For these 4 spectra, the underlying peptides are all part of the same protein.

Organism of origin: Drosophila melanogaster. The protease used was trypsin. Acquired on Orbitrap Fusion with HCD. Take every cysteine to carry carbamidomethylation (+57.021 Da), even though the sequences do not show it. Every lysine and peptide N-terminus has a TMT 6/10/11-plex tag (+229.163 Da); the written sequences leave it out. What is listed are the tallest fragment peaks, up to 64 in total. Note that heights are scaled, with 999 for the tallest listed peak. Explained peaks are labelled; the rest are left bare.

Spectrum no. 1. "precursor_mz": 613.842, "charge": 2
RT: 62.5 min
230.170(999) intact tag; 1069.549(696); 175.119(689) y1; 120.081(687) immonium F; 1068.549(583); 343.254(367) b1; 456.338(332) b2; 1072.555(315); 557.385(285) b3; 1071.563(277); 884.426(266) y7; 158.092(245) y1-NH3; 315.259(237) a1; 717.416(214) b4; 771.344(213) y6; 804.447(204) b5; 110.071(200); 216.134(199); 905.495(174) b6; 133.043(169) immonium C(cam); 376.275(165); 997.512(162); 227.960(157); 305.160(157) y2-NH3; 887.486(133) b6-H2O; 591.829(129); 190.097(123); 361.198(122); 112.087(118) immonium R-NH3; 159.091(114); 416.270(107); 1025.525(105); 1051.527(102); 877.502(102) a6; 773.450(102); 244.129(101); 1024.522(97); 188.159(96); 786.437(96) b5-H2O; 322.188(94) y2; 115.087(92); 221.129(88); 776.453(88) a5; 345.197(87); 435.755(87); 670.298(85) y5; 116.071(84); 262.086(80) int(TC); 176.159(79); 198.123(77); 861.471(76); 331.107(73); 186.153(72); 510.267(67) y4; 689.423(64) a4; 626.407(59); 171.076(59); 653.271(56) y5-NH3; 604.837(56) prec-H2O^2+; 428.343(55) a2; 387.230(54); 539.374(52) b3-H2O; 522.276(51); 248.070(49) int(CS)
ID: LLTCSTFR
Posterior probability: 0.99

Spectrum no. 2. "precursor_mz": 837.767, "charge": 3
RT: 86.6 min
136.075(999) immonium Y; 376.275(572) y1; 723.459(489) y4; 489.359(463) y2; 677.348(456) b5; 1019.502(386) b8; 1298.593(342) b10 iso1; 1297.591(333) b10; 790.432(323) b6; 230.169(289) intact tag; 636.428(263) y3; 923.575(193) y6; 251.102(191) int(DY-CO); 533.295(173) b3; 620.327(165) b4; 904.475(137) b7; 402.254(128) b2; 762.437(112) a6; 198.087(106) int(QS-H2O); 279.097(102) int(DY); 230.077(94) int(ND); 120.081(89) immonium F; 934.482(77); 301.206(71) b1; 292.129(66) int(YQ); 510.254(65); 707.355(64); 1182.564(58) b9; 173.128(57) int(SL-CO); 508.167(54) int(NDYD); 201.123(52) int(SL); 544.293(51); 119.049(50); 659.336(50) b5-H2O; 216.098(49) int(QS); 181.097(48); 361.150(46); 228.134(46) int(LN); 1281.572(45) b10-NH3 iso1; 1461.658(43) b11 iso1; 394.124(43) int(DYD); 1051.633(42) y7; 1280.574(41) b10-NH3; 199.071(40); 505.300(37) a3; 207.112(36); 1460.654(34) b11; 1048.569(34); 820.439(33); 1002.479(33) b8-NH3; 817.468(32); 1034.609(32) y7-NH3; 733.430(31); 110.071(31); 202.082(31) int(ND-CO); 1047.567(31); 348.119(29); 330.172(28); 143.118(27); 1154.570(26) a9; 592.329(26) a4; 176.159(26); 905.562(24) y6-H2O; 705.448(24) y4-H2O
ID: ATMSGLNDYDYQSLSFLK
Posterior probability: 0.99

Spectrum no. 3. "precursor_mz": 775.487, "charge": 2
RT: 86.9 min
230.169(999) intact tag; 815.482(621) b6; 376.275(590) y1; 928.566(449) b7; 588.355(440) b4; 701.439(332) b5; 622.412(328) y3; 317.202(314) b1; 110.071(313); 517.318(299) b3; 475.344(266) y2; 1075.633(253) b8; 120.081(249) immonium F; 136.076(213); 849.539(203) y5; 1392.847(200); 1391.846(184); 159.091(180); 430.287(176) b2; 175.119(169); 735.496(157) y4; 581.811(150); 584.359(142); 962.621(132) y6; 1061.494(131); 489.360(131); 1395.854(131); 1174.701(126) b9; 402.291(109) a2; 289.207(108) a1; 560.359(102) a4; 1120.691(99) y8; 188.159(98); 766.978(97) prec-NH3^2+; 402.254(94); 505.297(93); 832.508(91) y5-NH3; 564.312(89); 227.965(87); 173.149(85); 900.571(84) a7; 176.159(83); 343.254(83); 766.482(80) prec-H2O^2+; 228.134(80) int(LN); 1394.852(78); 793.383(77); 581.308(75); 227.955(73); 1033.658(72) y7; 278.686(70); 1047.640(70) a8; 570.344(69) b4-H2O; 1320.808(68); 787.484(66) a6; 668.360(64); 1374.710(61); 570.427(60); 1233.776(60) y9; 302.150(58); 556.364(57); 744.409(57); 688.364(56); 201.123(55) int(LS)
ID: SLSALNLFVK
Posterior probability: 0.99

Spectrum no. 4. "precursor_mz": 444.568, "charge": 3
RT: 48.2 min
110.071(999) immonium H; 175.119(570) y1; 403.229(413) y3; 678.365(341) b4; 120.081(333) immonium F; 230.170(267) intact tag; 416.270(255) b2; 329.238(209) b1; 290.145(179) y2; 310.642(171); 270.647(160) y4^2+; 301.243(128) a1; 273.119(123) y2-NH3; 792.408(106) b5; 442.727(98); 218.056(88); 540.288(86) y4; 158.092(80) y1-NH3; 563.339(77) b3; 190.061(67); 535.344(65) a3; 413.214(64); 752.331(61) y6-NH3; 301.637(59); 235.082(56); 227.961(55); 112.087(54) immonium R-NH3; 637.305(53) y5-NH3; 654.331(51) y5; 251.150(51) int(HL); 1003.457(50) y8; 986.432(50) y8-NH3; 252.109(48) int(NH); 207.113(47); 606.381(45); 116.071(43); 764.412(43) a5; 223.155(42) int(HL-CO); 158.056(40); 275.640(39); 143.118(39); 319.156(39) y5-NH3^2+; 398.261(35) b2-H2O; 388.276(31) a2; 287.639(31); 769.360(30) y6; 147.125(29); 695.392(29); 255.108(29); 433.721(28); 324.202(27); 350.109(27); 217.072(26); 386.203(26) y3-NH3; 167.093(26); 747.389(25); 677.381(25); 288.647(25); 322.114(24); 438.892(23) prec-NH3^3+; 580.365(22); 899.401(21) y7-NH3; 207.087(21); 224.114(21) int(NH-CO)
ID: VSFDNHLDR
Posterior probability: 0.99

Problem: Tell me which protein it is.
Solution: Nuclear pore complex protein Nup154 (Nup154, Q9V463).

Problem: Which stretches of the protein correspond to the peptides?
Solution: ATMSGLNDYDYQSLSFLK (43-60), VSFDNHLDR (718-726), SLSALNLFVK (759-768), LLTCSTFR (799-806).

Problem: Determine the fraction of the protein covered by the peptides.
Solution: Coverage by residue: 45 of 1365 (3%).